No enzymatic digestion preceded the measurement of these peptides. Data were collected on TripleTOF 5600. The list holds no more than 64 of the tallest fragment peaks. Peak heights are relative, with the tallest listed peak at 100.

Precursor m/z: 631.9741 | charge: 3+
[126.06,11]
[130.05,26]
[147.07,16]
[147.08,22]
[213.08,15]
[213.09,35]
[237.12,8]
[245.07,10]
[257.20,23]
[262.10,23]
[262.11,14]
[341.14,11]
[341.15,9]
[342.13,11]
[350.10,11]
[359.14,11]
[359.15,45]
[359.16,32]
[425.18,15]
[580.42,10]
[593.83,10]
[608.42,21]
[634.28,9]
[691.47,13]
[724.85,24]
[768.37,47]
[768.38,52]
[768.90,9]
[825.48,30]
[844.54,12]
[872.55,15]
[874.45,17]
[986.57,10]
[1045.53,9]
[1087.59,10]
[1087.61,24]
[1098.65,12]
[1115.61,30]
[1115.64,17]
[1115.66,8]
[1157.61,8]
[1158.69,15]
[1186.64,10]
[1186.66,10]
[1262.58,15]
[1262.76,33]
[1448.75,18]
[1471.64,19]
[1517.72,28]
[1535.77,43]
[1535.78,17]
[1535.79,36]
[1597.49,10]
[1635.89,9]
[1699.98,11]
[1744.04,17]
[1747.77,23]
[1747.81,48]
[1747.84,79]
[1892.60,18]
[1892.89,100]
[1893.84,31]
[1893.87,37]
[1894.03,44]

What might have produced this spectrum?
  PKRIITYNEAM(ox)DSPDQ, probability 0.99

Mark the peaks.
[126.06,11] ?
[130.05,26] y1-NH3
[147.07,16] ?
[147.08,22] y1
[213.08,15] ?
[213.09,35] ?
[237.12,8] ?
[245.07,10] ?
[257.20,23] ?
[262.10,23] ?
[262.11,14] y2
[341.14,11] y3-H2O
[341.15,9] ?
[342.13,11] y3-NH3
[350.10,11] internal M(ox)DS
[359.14,11] ?
[359.15,45] ?
[359.16,32] y3
[425.18,15] ?
[580.42,10] ?
[593.83,10] b10^2
[608.42,21] b5
[634.28,9] ?
[691.47,13] b6-H2O
[724.85,24] b12^2
[768.37,47] ?
[768.38,52] b13^2
[768.90,9] ?
[825.48,30] ?
[844.54,12] a7
[872.55,15] b7
[874.45,17] ?
[986.57,10] b8
[1045.53,9] ?
[1087.59,10] ?
[1087.61,24] ?
[1098.65,12] ?
[1115.61,30] b9
[1115.64,17] ?
[1115.66,8] ?
[1157.61,8] ?
[1158.69,15] ?
[1186.64,10] ?
[1186.66,10] b10
[1262.58,15] ?
[1262.76,33] ?
[1448.75,18] b12
[1471.64,19] ?
[1517.72,28] b13-H2O
[1535.77,43] b13
[1535.78,17] ?
[1535.79,36] ?
[1597.49,10] ?
[1635.89,9] ?
[1699.98,11] ?
[1744.04,17] ?
[1747.77,23] ?
[1747.81,48] ?
[1747.84,79] b15
[1892.60,18] ?
[1892.89,100] ?
[1893.84,31] ?
[1893.87,37] ?
[1894.03,44] ?

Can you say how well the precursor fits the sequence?
Error in ppm: +3.5 (calculated m/z 631.9719).

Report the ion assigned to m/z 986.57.
m/z 986.57 is b8: the first 8 residues (PKRIITYN), charge 1+.